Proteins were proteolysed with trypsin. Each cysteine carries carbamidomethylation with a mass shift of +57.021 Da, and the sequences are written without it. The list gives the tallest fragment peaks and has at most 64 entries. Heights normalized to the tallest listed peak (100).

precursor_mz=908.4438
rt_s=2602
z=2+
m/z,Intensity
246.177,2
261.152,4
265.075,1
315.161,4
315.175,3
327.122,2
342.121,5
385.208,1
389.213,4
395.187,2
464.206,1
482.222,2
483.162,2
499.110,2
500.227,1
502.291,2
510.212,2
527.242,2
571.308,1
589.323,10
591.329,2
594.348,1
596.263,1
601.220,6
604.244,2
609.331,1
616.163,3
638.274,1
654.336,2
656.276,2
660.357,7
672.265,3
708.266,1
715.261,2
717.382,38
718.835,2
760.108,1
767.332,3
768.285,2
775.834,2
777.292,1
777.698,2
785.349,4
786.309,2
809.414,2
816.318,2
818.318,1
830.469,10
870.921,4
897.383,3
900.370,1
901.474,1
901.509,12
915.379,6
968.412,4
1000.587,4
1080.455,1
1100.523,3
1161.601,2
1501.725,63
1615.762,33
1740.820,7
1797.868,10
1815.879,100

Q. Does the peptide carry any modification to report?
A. No, none to report.

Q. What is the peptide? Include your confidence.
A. {"SLNPDECVAIGASIQGGK": "very high, 99%"}

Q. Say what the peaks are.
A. y3 (261.15) | b3 (315.16) | y4 (389.21) | b4-NH3 (395.19) | y5 (502.29) | b5-NH3 (510.21) | b5 (527.24) | y6-H2O (571.31) | y6 (589.32) | internal PDECV (601.22) | b6-H2O (638.27) | b6 (656.28) | y7 (660.36) | y8 (717.38) | b7 (816.32) | y9 (830.47) | b8-H2O (897.38) | y10 (901.51) | b8 (915.38) | b9-H2O (968.41) | y11 (1000.59) | y15 (1501.73) | y16 (1615.76) | prec (1815.88)

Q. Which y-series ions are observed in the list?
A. y3, y4, y5, y6, y7, y8, y9, y10, y11, y15 and y16.

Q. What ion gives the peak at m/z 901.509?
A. The ion y10 gives the peak at m/z 901.509; it corresponds to the last 10 residues (AIGASIQGGK), charge 1+.

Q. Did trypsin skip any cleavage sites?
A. No site was missed.